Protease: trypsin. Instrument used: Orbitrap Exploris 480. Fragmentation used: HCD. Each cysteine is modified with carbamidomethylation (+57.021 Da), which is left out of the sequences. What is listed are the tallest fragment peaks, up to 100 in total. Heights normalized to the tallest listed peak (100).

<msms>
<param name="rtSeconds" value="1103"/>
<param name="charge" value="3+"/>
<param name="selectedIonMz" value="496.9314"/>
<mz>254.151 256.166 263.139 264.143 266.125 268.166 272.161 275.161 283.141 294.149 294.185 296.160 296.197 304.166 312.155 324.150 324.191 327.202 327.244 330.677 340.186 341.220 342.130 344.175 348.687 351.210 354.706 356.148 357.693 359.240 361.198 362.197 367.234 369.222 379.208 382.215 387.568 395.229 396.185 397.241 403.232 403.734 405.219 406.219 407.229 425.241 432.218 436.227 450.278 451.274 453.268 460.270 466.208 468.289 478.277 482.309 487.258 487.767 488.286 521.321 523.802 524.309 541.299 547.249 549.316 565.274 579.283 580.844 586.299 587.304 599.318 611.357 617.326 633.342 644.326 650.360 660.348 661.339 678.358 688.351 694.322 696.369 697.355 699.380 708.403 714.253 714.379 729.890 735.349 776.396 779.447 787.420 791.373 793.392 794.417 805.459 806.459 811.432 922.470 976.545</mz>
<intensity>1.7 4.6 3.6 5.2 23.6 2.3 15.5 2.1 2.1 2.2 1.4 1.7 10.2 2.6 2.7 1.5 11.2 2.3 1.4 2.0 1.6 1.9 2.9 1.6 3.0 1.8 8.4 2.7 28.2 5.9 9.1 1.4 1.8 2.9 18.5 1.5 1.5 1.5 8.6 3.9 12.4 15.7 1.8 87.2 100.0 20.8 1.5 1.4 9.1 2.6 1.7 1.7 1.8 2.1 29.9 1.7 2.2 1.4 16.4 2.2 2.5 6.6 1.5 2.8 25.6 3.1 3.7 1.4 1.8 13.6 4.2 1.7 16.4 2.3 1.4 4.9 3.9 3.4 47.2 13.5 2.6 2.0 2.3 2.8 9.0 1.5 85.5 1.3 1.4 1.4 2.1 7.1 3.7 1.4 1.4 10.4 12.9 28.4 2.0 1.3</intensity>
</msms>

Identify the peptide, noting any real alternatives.
HQLVAEPPEELAR (prob. 0.99)

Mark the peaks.
266.13 is b2; 275.16 is b5^2; 330.68 is b6-18^2; 341.22 is int QLV; 348.69 is y6-18^2; 356.15 is int PEE; 357.69 is y6^2; 359.24 is y3; 361.20 is b3-18; 379.21 is b3; 406.22 is y7^2; 460.27 is b4-18; 478.28 is b4; 488.29 is y4; 521.32 is a5; 549.32 is b5; 599.32 is y5-18; 617.33 is y5; 650.36 is a6; 660.35 is b6-18; 678.36 is b6; 696.37 is y6-18; 697.36 is y6-17; 714.38 is y6; 811.43 is y7; 922.47 is y8-18

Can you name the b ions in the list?
b2, b3, b4, b5 and b6.